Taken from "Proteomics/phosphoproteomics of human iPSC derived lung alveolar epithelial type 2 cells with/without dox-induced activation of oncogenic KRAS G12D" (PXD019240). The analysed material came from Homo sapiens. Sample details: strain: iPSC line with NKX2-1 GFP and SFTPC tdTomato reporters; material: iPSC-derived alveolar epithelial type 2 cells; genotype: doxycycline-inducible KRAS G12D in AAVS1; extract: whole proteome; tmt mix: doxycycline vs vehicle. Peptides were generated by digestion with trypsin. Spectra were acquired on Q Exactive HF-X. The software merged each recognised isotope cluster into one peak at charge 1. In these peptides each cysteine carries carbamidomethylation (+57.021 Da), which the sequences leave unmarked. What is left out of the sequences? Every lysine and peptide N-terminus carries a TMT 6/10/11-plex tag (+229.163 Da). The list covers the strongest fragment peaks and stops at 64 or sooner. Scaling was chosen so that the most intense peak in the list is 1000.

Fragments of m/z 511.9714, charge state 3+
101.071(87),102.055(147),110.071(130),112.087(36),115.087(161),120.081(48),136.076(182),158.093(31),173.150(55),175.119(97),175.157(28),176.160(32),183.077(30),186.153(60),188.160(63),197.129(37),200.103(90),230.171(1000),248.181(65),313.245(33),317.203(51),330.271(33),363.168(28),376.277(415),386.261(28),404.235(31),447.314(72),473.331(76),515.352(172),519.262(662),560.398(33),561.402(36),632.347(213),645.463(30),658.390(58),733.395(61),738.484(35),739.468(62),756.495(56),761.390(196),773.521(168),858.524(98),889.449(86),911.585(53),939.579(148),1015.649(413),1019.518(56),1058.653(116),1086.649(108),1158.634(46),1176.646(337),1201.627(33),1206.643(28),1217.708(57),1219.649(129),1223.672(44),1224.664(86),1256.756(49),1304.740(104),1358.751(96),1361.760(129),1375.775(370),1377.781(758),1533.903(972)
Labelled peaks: {"376.277": "y1", "645.463": "y3", "773.521": "y4", "1015.649": "y6", "1217.708": "y8", "317.203": "b1", "404.235": "b2", "519.262": "b3", "632.347": "b4", "761.390": "b5", "889.449": "b6", "1158.634": "b8", "515.352": "y2-NH3", "756.495": "y4-NH3", "733.395": "a5", "1533.903": "precursor", "101.071": "Q immonium", "102.055": "E immonium", "112.087": "R-NH3 immonium", "230.171": "tag ion"}
Likeliest peptide: SSDLEQLRK (very high)
Modified residues: only the fixed ones | Calculated mass: 1532.8928 Da | Cleavages seen: 7 of 8 | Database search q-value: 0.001 | Observed mass: 1532.892 Da